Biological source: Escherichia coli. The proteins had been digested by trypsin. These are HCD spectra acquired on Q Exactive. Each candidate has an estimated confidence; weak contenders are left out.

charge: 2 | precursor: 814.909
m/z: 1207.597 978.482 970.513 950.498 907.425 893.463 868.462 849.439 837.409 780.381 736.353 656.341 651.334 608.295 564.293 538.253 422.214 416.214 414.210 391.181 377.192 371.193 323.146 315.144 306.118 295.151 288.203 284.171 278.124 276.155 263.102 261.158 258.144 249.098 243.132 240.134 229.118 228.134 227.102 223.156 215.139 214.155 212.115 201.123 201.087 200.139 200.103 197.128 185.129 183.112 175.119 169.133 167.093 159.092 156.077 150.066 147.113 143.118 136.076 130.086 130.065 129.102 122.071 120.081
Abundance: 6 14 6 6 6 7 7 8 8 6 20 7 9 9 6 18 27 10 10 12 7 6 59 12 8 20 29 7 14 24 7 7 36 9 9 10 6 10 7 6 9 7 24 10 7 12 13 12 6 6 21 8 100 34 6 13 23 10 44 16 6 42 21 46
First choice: (cam)-HQVWQIEIFDEK - 45% or H(cam)QVWQIEIFDEK - 25% or another sequence or form - 30%
The site of the modification is ambiguous.
Neutral mass: 1627.803 Da
Peaks accounted for (first sequence): 120.081 = F immonium; 129.102 = y1-H2O; 130.086 = y1-NH3; 147.113 = y1; 159.092 = W immonium; 167.093 = a1; 200.139 = int(QV-CO); 215.139 = int(IE-CO); 228.134 = int(QV); 243.132 = int(IE); 258.144 = y2-H2O; 261.158 = int(IF); 263.102 = int(FD); 276.155 = y2; 295.151 = a2; 306.118 = b2-NH3; 315.144 = int(WQ); 323.146 = b2; 371.193 = int(QIE); 391.181 = y3; 414.210 = int(QVW); 416.214 = b6-H2O++; 422.214 = b3; 538.253 = y4; 608.295 = b4; 651.334 = y5; 736.353 = b5; 780.381 = y6; 849.439 = b6; 893.463 = y7; 978.482 = b7; 1207.597 = y9